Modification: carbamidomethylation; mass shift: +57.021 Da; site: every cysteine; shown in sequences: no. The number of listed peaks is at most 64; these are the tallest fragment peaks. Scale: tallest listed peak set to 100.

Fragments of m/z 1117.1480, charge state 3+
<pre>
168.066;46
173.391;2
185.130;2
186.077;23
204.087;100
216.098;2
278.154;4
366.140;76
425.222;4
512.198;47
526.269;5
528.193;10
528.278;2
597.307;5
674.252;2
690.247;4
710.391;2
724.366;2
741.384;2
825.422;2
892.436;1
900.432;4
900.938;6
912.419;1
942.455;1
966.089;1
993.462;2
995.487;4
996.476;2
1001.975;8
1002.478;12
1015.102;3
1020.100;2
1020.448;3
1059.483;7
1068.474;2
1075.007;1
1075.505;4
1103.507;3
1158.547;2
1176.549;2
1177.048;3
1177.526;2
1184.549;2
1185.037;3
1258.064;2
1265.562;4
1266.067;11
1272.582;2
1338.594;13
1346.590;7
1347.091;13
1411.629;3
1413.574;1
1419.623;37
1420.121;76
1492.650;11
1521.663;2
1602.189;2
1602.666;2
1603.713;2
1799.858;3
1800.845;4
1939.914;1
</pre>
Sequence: ALSQQNVSM[Oxidation]DLATFMK carrying about 1550 Da of N-glycan of unsettled composition - 90%
Peaks accounted for: 168.066: oxonium HexNAc-2H2O | 185.130: b2 | 186.077: oxonium HexNAc-H2O | 204.087: oxonium HexNAc | 216.098: int. SQ | 278.154: y2 | 366.140: oxonium HexHexNAc | 425.222: y3 | 512.198: oxonium HexHexNAcFuc | 526.269: y4 | 528.193: oxonium Hex2HexNAc | 528.278: b5 | 597.307: y5 | 710.391: y6 | 724.366: b7-NH3 | 741.384: b7 | 825.422: y7 | 900.432: Y0++ | 900.938: Y0++ isotope | 995.487: y9-CH4SO | 1001.975: Y1++ | 1002.478: Y1++ isotope | 1059.483: y9 | 1075.007: Y1+Fuc++ | 1103.507: Y2++ | 1158.547: y10 | 1176.549: Y2+Fuc++ | 1177.048: Y2+Fuc++ isotope | 1184.549: Y3++ | 1265.562: Y4++ | 1266.067: Y4++ isotope | 1272.582: y11 | 1346.590: Y5++ | 1347.091: Y5++ isotope | 1799.858: Y0

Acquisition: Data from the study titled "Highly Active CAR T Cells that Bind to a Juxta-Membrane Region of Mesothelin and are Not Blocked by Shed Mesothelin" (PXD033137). Source species: Homo sapiens. Shed MSLN isolated from ascites on an SS1P immunotoxin anti-MSLN affinity column (NHS-Sepharose), eluted at pH 3.0, fractionated, trypsin digested; LC-MS/MS on Orbitrap Fusion. Experimental condition: extract: anti-MSLN affinity-purified shed MSLN, trypsin digest; fraction: fraction 5. Enzyme: trypsin. Spectra were acquired on Orbitrap Fusion.